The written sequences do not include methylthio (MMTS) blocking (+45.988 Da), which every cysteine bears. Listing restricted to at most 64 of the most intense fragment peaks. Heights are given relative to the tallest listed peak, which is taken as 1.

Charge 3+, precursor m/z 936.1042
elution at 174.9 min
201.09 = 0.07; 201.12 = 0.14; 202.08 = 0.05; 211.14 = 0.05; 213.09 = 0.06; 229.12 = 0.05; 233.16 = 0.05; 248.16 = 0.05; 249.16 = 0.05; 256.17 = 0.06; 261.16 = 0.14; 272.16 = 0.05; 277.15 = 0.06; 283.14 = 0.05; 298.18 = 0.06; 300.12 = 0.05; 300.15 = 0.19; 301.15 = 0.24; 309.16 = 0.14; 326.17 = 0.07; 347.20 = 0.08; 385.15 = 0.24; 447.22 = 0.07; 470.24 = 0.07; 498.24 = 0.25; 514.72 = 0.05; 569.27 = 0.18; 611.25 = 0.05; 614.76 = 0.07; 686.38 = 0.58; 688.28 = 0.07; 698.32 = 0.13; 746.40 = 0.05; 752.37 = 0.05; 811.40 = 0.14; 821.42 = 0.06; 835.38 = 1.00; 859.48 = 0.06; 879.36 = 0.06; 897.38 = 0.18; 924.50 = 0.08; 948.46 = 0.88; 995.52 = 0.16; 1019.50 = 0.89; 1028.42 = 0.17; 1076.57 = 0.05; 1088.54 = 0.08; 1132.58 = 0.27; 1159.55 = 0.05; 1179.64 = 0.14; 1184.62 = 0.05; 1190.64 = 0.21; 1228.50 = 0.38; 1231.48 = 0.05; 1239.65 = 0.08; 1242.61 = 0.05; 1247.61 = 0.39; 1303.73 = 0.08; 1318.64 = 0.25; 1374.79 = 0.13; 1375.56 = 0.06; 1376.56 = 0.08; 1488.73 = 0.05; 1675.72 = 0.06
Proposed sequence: NSVYM[Oxidation]GSAAMAEFLADIALCPLEATR
Posterior probability: 99%
Molecular formula: C120H192N30O39S4
Calculated mass: 2805.2846 Da
Bonds covered: 15 of 25
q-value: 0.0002
Protein: Mitochondrial phosphate carrier protein (MIR1, P23641)
Location: 115-140
Measured neutral mass: 2805.291 Da
Order not fixed by the main ion series: N1-S2, Y4-M5, G6-A9, A11-E12, P21-E23, A24-R26
Ions assigned: 835.38 [y7]; 1019.50 [y9]; 948.46 [y8]; 686.38 [y6]; 1247.61 [y11]; 1228.50 [b12]; 1132.58 [y10]; 1318.64 [y12]; 301.15 [b3]; 300.15 [internal LAD]; 897.38 [b9]; 1028.42 [b10]; 201.12 [internal DI-CO]; 261.16 [internal FL]; 347.20 [y3]; 1376.56 [b13 isotope]; 447.22 [internal FLAD]; 201.09 [internal AE]; 879.36 [b9-H2O]; 1375.56 [b13]; 233.16 [internal FL-CO]; 211.14 [internal PL]; 611.25 [b5]; 283.14 [b3-H2O]; 229.12 [internal DI]; 202.08 [b2]

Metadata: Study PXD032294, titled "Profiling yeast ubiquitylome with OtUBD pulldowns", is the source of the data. Sample species: Saccharomyces cerevisiae. Conditions of this sample: material: whole cell lysate, affinity pulldown eluate; medium: YPD; time: mid-exponential phase. Enzyme used for proteolysis: trypsin. What were the spectra measured on? Q Exactive.